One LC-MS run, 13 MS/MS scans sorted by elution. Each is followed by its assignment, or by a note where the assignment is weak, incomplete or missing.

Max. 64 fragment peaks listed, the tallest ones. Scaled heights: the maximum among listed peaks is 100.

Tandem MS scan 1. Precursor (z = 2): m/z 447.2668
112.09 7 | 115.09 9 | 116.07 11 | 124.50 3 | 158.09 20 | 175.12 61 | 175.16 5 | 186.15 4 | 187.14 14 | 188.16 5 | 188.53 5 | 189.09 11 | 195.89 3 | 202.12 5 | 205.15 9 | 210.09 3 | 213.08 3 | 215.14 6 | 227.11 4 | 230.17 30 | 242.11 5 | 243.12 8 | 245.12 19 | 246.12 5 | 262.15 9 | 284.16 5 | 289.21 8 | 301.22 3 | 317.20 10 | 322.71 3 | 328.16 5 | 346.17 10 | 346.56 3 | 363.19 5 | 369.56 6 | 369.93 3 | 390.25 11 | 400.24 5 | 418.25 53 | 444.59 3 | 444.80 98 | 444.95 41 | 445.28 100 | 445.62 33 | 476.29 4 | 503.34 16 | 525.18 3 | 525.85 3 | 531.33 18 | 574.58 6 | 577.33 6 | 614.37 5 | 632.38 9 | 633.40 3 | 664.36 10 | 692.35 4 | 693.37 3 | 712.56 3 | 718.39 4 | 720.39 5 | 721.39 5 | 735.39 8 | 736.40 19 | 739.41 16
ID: none found

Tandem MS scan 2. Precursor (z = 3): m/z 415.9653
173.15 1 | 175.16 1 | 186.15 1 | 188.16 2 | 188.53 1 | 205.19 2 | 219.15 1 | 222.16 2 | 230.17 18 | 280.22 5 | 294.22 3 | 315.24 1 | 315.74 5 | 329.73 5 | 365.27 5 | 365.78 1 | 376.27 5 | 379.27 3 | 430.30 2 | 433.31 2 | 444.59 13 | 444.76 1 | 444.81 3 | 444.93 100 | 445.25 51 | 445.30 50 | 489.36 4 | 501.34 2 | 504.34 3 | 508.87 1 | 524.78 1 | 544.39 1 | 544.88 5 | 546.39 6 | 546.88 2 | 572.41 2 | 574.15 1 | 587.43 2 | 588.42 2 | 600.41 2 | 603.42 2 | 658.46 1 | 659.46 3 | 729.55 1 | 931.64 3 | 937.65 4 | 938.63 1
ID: no confident match

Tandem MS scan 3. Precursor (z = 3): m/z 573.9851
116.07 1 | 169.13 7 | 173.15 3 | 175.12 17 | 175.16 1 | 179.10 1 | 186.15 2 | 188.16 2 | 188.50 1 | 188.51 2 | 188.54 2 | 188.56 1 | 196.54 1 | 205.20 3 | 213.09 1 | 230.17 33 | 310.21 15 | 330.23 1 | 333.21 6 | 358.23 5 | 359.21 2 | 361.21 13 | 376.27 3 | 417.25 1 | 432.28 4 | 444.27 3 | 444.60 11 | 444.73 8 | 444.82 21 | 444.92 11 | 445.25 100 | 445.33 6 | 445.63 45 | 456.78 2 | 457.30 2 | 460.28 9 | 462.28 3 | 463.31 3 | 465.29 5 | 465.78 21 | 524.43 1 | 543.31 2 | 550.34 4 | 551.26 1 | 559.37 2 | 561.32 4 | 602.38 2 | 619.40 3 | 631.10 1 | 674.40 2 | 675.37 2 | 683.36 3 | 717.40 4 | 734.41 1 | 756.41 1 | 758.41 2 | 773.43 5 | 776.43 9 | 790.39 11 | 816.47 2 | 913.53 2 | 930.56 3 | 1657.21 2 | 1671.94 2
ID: (tmt)-MVTNDPVDSK(tmt)R - 99%
Mass error: -3.3 ppm
Bond coverage: 7 of 10
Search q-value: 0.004
Taxon: Sparus aurata
Fragment annotation:
y1: 175.12
tag ion: 230.17
y3(2+): 310.21
a1: 333.21
y4-NH3(2+): 359.21
b1: 361.21
a2: 432.28
y6-H2O(2+): 456.78
b2: 460.28
y6(2+): 465.78
b3-H2O: 543.31
b3: 561.32
y3-NH3: 602.38
y3: 619.40
b4: 675.37
y4-NH3: 717.40
b5: 790.39
y5-NH3: 816.47
y6-NH3: 913.53
y6: 930.56

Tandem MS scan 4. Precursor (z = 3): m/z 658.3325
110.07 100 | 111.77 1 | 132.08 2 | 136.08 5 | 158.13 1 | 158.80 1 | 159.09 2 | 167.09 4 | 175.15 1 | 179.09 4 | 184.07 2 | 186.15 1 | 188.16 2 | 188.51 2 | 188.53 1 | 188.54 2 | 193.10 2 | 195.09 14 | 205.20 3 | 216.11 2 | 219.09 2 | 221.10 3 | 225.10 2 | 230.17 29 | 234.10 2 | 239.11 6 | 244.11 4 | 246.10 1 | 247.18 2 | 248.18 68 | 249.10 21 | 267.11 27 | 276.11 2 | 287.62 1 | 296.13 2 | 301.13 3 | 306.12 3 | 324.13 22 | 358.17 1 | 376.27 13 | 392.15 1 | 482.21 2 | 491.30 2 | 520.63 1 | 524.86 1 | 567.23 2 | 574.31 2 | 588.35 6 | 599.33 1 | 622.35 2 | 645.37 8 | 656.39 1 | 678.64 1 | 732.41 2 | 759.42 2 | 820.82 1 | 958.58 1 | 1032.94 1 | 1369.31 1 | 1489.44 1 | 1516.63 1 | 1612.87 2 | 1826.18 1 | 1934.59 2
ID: none found

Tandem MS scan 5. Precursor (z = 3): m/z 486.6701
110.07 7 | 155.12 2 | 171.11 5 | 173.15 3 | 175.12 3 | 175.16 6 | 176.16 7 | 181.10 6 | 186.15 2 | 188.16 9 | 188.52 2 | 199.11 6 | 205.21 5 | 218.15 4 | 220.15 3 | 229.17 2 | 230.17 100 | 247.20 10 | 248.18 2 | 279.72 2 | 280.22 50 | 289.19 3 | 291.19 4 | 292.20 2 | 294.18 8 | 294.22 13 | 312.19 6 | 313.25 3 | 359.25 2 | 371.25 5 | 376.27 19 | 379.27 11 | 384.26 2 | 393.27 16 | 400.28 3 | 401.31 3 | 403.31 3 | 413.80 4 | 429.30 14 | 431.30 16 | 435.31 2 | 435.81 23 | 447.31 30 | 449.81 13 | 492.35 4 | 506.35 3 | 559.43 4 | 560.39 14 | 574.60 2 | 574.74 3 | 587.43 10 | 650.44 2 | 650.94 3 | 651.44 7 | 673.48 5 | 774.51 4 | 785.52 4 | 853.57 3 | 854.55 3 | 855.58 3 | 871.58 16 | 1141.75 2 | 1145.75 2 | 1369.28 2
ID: (tmt)-K(tmt)PTLIAK(tmt) - 99%
Mass error: -4.5 ppm
Bond coverage: 5 of 6
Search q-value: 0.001
Fragment annotation:
tag ion: 230.17
internal-PTL-H2O: 294.18
b1(2+): 294.22
internal-PTL: 312.19
y1-NH3: 359.25
y1: 376.27
b3-H2O(2+): 384.26
b3(2+): 393.27
y2-H2O: 429.30
y2: 447.31
b4(2+): 449.81
b5(2+): 506.35
a1: 559.43
y3: 560.39
b1: 587.43
y4: 673.48
b3: 785.52
y6-H2O: 853.57
y6-NH3: 854.55
y6: 871.58

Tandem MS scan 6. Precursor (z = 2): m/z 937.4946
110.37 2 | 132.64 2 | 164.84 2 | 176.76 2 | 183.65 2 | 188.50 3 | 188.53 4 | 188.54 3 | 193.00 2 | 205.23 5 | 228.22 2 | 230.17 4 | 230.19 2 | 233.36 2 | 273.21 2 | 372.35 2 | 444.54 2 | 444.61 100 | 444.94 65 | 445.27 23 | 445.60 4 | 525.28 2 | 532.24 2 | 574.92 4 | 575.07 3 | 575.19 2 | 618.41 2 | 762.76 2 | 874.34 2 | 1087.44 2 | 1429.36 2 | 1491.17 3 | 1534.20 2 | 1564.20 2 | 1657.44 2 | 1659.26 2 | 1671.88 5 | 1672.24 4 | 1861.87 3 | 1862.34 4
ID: (tmt)-TNTWEGVAPMNIRR - 60%
Fragment annotation:
tag ion: 230.17
b2: 445.27

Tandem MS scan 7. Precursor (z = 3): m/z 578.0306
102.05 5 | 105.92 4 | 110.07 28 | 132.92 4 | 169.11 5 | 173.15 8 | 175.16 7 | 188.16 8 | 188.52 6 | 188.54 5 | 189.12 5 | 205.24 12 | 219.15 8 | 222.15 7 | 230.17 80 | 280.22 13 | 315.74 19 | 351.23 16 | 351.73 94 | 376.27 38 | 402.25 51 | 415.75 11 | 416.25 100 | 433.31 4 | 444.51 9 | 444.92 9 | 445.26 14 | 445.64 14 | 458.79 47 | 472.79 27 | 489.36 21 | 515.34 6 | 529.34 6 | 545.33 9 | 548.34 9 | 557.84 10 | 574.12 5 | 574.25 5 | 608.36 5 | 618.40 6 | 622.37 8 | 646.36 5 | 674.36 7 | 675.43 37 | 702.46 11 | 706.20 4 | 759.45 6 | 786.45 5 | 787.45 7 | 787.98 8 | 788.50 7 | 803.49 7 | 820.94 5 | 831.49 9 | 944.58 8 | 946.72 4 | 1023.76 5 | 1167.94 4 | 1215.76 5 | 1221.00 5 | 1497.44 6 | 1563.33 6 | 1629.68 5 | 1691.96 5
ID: (tmt)-K(tmt)DELIGEIK(tmt) - 99%
Mass error: -2.9 ppm
Bond coverage: 7 of 8
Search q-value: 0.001
Taxon: Sparus aurata
Fragment annotation:
immonium E: 102.05
tag ion: 230.17
b2(2+): 351.73
y1: 376.27
b3(2+): 416.25
b4(2+): 472.79
y2: 489.36
b5(2+): 529.34
b6(2+): 557.84
y3: 618.40
b7(2+): 622.37
y4: 675.43
b2: 702.46
y5: 788.50
a3: 803.49
b3: 831.49
b4: 944.58

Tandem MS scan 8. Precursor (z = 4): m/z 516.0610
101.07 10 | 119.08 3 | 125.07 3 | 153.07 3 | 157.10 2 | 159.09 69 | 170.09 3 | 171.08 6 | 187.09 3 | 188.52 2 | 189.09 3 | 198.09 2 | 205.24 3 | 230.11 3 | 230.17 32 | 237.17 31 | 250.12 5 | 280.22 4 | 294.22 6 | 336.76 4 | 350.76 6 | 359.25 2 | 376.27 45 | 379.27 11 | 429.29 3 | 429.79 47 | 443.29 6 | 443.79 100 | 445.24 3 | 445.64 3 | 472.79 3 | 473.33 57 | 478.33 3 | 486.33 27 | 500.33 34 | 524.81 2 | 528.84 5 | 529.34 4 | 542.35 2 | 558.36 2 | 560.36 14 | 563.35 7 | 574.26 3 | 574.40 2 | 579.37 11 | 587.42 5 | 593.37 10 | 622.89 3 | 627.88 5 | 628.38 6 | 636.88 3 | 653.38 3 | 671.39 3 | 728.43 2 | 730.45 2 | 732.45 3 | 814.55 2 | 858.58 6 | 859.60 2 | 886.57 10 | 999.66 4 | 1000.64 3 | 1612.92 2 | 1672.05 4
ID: (tmt)-K(tmt)LGELWSTQSPK(tmt) - 99%
Mass error: -4.3 ppm
Bond coverage: 10 of 11
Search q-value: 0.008
Taxon: Sparus aurata
Fragment annotation:
immonium Q: 101.07
immonium W: 159.09
internal-ST-H2O: 171.08
internal-ST: 189.09
internal-TQ: 230.11
tag ion: 230.17
y2(2+): 237.17
b1(2+): 294.22
b2(2+): 350.76
y1-NH3: 359.25
y1: 376.27
b3(2+): 379.27
b4(2+): 443.79
y2: 473.33
b5(2+): 500.33
y3-H2O: 542.35
y3: 560.36
b1: 587.42
b6(2+): 593.37
b7-H2O(2+): 627.88
b7-H2O(2+)+i: 628.38
b7(2+): 636.88
y4-NH3: 671.39
a4: 858.58
b4: 886.57
b5: 999.66

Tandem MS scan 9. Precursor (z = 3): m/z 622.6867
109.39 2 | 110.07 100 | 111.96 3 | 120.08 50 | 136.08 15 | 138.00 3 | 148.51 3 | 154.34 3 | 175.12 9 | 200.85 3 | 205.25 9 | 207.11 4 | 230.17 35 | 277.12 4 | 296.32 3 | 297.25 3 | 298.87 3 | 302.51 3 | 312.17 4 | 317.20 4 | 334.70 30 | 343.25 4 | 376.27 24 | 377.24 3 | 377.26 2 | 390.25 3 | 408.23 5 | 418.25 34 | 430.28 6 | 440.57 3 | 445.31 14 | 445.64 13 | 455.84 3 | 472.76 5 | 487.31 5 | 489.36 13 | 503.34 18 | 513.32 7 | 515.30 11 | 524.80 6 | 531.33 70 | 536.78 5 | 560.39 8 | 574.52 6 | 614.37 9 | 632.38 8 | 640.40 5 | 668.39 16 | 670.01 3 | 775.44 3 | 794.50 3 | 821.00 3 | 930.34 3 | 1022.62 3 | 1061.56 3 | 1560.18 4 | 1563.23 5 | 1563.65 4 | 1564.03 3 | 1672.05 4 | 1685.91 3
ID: (tmt)-STLHFEQSFALK(tmt) - 98%
Mass error: -3.8 ppm
Bond coverage: 10 of 11
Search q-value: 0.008
Taxon: Sparus aurata
Fragment annotation:
immonium H: 110.07
immonium F: 120.08
tag ion: 230.17
b1: 317.20
b4(2+): 334.70
y1: 376.27
a2: 390.25
b5(2+): 408.23
b2: 418.25
b6(2+): 472.76
y2: 489.36
a3: 503.34
b3-H2O: 513.32
b3: 531.33
b7(2+): 536.78
y3: 560.39
a4: 640.40
b4: 668.39
y11(2+): 775.44
y5: 794.50

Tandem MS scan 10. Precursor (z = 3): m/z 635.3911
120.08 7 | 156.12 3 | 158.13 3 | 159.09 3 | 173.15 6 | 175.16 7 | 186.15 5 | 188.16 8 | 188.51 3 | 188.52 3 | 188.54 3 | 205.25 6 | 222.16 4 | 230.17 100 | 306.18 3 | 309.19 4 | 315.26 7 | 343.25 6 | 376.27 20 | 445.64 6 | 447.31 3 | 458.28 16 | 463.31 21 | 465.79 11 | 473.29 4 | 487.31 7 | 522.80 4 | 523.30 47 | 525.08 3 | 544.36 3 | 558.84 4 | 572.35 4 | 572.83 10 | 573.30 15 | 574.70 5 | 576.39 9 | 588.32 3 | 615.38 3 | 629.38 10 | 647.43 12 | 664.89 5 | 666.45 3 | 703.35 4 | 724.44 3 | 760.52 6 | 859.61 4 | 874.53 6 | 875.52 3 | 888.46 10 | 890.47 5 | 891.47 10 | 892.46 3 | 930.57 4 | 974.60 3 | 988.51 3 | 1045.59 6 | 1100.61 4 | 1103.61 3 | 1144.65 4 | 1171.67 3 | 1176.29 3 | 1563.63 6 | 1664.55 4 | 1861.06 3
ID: (tmt)-LDDK(tmt)DVLALSK(tmt) - 99%
Mass error: -4.4 ppm
Bond coverage: 10 of 10
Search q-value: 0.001
Taxon: Sparus aurata
Fragment annotation:
tag ion: 230.17
a1: 315.26
b1: 343.25
y1: 376.27
b2: 458.28
y2: 463.31
b4(2+): 465.79
internal-DK(tmt): 473.29
b5(2+): 523.30
internal-K(tmt)DV: 572.35
b6(2+): 572.83
b3: 573.30
y3: 576.39
internal-DDK(tmt): 588.32
b7(2+): 629.38
y4: 647.43
b8(2+): 664.89
y5: 760.52
b4: 930.57
y7: 974.60
b5: 1045.59
b6: 1144.65

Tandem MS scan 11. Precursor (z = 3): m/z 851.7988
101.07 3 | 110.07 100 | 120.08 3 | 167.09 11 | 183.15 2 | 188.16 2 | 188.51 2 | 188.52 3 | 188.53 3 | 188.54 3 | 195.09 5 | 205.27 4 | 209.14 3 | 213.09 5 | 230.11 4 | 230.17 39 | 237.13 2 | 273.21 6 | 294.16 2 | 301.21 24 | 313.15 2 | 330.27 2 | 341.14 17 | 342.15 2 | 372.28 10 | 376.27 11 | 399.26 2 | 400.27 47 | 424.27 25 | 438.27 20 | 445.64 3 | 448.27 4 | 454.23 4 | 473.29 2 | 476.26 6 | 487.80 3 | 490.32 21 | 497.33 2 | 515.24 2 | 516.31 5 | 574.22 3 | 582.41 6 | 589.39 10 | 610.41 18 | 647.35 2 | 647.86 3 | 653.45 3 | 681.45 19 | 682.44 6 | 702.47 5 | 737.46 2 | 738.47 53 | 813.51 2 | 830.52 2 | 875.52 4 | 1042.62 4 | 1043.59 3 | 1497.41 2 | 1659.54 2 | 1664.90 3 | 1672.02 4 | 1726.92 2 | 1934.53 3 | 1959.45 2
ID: (tmt)-AVPLAGHVGFDSMPDQLVNK(tmt) - 99%
Mass error: -3.2 ppm
Bond coverage: 15 of 19
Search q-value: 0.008
Taxon: Sparus aurata
Fragment annotation:
immonium Q: 101.07
immonium H: 110.07
immonium F: 120.08
internal-GH-CO: 167.09
internal-GH: 195.09
internal-HV-CO: 209.14
internal-PD: 213.09
tag ion: 230.17
internal-HV: 237.13
a1: 273.21
internal-GHV: 294.16
b1: 301.21
internal-PDQ: 341.14
internal-PDQ+i: 342.15
a2: 372.28
y1: 376.27
b2: 400.27
b7(2+): 438.27
internal-PDQL: 454.23
internal-PLAGH: 476.26
b8(2+): 487.80
y2: 490.32
b3: 497.33
b9(2+): 516.31
a4: 582.41
y3: 589.39
b4: 610.41
b11(2+): 647.35
b11(2+)+i: 647.86
a5: 653.45
b5: 681.45
b5+i: 682.44
y4: 702.47
b6: 738.47
y5-NH3: 813.51
y5: 830.52
b7: 875.52

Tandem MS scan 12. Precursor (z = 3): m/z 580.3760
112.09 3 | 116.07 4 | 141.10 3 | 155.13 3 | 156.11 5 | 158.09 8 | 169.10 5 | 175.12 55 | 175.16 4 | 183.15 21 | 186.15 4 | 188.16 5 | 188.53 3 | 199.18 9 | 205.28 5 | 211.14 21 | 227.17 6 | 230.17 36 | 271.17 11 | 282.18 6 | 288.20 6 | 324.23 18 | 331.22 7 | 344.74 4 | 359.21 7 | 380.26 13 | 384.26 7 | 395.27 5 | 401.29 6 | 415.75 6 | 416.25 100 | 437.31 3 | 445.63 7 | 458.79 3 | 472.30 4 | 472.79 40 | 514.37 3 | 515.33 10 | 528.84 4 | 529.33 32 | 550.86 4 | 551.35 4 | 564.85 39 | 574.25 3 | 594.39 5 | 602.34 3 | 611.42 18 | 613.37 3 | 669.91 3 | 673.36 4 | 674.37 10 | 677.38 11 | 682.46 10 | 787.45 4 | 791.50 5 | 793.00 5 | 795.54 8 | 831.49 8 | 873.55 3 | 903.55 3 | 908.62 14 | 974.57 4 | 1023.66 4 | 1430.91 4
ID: (tmt)-EK(tmt)DILAPLLIR - 99%
Mass error: -3.5 ppm
Bond coverage: 10 of 10
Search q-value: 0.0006
Taxon: Sparus aurata
Fragment annotation:
immonium R-NH3: 112.09
internal-AP-CO: 141.10
y1-NH3: 158.09
internal-AP: 169.10
y1: 175.12
internal-PL-CO: 183.15
internal-IL-CO: 199.18
internal-PL: 211.14
internal-IL: 227.17
tag ion: 230.17
y2-NH3: 271.17
internal-LAP: 282.18
y2: 288.20
internal-PLL: 324.23
a1: 331.22
b1: 359.21
y3-NH3: 384.26
internal-ILAP: 395.27
y3: 401.29
b3(2+): 416.25
internal-PLLI: 437.31
b4(2+): 472.79
y4: 514.37
b5(2+): 529.33
b6(2+): 564.85
y5-NH3: 594.39
y5: 611.42
y6: 682.46
y7: 795.54
b3: 831.49
y8: 908.62
y9: 1023.66

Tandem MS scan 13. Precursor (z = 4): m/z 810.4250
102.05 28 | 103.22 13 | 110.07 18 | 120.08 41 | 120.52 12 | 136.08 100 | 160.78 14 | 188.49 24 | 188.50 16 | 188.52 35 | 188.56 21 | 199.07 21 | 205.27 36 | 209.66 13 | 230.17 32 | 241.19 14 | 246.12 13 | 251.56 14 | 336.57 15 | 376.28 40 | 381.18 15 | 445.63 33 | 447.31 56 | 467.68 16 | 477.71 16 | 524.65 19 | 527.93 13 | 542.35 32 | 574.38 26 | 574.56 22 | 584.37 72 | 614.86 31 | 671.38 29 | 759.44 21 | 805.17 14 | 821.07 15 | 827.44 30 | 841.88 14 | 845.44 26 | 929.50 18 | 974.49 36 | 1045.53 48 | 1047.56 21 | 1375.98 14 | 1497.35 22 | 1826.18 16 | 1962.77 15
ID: none found

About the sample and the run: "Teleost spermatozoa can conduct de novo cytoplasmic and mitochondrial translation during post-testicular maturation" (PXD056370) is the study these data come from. Species: Sparus aurata. Protease for the digest: trypsin. MS/MS fragmentation: HCD.